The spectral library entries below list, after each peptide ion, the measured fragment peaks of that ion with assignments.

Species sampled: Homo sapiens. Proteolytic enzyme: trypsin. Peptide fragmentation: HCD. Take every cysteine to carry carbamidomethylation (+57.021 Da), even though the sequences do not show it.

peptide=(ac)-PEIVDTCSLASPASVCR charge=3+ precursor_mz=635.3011
140.070:52 b1
143.118:11
146.060:6
169.134:6
171.113:4
173.129:7 internal SL-CO
175.119:21 y1
183.055:14
185.164:17 internal IV-CO
187.143:17
197.128:7
199.180:6
200.139:11
201.123:12 internal SL
213.160:10 internal IV
215.138:24 internal EI-CO
228.134:7
241.117:12 a2
242.150:6
243.133:4 internal EI
269.112:84 b2
286.139:4
288.202:6
314.207:8
335.149:7 y2
345.173:28 y6++
348.191:4
354.202:28 a3
355.125:4
382.197:52 b3
388.690:7 y7++
434.217:4 y3
446.133:4
481.264:16 b4
492.771:10
521.249:22 y4
521.810:14
546.276:10
592.275:15
618.890:4
627.898:6
630.251:6
672.310:4 y6-NH3
674.319:4
689.339:100 y6
697.340:16 b6
714.406:8
730.384:17
776.368:84 y7
788.422:12
789.416:8
829.404:15 y8-H2O
843.472:17
847.408:78 y8
956.557:17
960.497:14 y9
984.543:12
1029.513:6 y10-H2O
1042.610:15
1047.529:26 y10
1048.517:12
1049.539:6
1055.615:9
1207.560:7 y11
Confidence: 0.99

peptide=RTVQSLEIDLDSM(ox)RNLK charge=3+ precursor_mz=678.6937
102.055:12 imm. E
110.072:21
119.049:5
120.081:11
129.102:27 y1-H2O
130.086:19 y1-NH3
132.081:5
136.076:14
147.113:28 y1
201.123:10 internal TV
203.154:7
229.118:8 internal ID
231.150:8
260.197:6 y2
325.671:6
350.709:9 y6-CH4SO++
357.224:5 b3
382.214:6
382.708:18 y6++
407.724:7 b7++
464.765:12 y8-CH4SO++
485.285:10 b4
496.764:23 y8++
522.279:5
554.304:10 b5-H2O
572.316:21 b5
578.818:5 y10-CH4SO++
610.822:9 y10++
636.334:7
651.361:10
657.360:100 precursor-CH4SO+++
669.341:5
672.690:10 precursor-H2O+++
673.026:24
685.400:24 b6
700.412:10 y6-CH4SO
746.389:5
762.946:5
763.445:6
764.406:8 y6
775.383:9
797.063:12
797.423:8 b7-NH3
814.442:53 b7
818.078:11
819.924:7
855.941:5
871.426:5
876.473:10
879.435:14 y7
887.937:12 b15++
912.481:5
927.525:7 b8
928.528:8 b8 isotope
930.489:5 y16-H2O++
944.490:9 b16++
944.988:12 b16++ isotope
953.501:5
953.994:7
992.521:8 y8
1042.553:31 b9
1107.541:10 y9
1156.644:6
1270.655:10 b11
Confidence: 0.99

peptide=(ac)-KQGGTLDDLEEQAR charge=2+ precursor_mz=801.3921
143.118:9 a1
175.118:9 y1
188.139:36
242.149:2
246.155:6 y2
254.149:2
265.117:4
272.171:4
282.143:9 b2-NH3
286.139:2
299.170:43 b2
304.162:2
309.117:1
327.129:1
356.192:8 b3
374.214:6 y3
413.214:4 b4
426.195:2
479.221:2
496.249:3 b5-H2O
503.256:12 y4
514.257:4 b5
519.285:4
548.230:2
627.342:2 b6
632.299:10 y5
648.332:6
695.293:4
699.316:2
707.330:7 y13-H2O++
716.328:4
716.835:5
745.382:14 y6
748.321:2
761.413:5
774.862:5
775.362:6
783.365:2
783.872:13
792.384:9 precursor-H2O++
792.879:15 precursor-NH3++
824.339:6
857.397:2 b8
860.407:17 y7
872.448:2
889.470:5
937.420:4
975.433:25 y8
978.498:2
1006.441:10
1059.566:2
1063.465:9
1088.516:20 y9
1189.567:10 y10
1228.567:3 b11
1246.587:13 y11
1254.622:2
1267.542:1
1285.600:10 y12-H2O
1303.608:100 y12
1396.641:1
1414.648:8 y13-NH3
1431.663:6 y13
1442.665:1
Confidence: 0.90
Not ruled out: K(ac)QGGTLDDLEEQAR, probability 0.05